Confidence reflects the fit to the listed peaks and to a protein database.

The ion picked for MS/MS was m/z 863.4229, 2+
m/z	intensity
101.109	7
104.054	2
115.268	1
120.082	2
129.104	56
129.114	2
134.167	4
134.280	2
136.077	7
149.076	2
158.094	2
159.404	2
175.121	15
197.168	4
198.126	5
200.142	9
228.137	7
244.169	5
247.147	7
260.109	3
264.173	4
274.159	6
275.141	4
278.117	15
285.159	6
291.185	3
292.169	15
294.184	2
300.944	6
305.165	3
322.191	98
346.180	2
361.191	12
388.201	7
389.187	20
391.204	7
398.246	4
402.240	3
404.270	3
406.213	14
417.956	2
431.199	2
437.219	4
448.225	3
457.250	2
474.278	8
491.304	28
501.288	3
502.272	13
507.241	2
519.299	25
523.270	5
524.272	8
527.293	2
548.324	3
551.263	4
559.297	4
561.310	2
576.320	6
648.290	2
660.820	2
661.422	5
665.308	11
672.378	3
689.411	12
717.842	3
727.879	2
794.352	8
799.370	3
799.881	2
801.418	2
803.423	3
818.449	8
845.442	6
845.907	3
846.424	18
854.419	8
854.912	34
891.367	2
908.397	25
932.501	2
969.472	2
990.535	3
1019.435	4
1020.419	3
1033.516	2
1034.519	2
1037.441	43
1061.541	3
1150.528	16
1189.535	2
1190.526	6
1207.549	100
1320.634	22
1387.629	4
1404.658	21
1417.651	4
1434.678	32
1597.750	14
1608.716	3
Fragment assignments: 175.121 = y_1, 322.191 = y_2, 437.219 = y_3, 551.263 = y_4, 665.308 = y_5, 794.352 = y_6, 908.397 = y_7, 1037.441 = y_8, 1150.528 = y_9, 1207.549 = y_10, 1320.634 = y_11, 660.820 = y_11²⁺, 1434.678 = y_12, 717.842 = y_12²⁺, 1597.750 = y_13, 799.370 = y_13²⁺, 292.169 = b_2, 406.213 = b_3, 519.299 = b_4, 576.320 = b_5, 689.411 = b_6, 818.449 = b_7, 932.501 = b_8, 1061.541 = b_9, 1404.658 = b_12, 158.094 = y_1-NH3, 305.165 = y_2-NH3, 891.367 = y_7-NH3, 1019.435 = y_8-H2O, 1020.419 = y_8-NH3, 1189.535 = y_10-H2O, 1190.526 = y_10-NH3, 1417.651 = y_12-NH3, 274.159 = b_2-H2O, 275.141 = b_2-NH3, 388.201 = b_3-H2O, 389.187 = b_3-NH3, 501.288 = b_4-H2O, 502.272 = b_4-NH3, 559.297 = b_5-NH3, 672.378 = b_6-NH3, 801.418 = b_7-NH3, 1387.629 = b_12-NH3, 101.109 = a_1, 264.173 = a_2, 491.304 = a_4, 548.324 = a_5, 854.419 = precursor-H2O²⁺, 854.912 = precursor-NH3²⁺, 200.142 = internal NI-CO, 228.137 = internal NI, 278.117 = internal YN, 285.159 = internal NIG, 391.204 = internal YNI, 398.246 = internal NIGI, 448.225 = internal YNIG, 120.082 = immonium F, 129.114 = immonium R, 136.077 = immonium Y
Possible sequences:
1. KYNIGIENENNDFR - near certain
Modified residues: none; Monoisotopic mass: 1724.8118 Da; Matched intensity: 78%; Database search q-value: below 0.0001; From protein: Phosphatase PAP2 family protein (C122C_0762, A0A9Q3SYH9); Position in protein: 12-25; Protein's organism: Leuconostoc gasicomitatum

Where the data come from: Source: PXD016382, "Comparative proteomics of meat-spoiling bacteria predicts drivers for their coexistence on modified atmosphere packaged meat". Sample details: material: bacterial cells; medium: meat simulation medium; time: exponential growth phase. Digestion of the proteins employed trypsin. The instrument in this experiment was Q Exactive HF-X; ions were fragmented by HCD.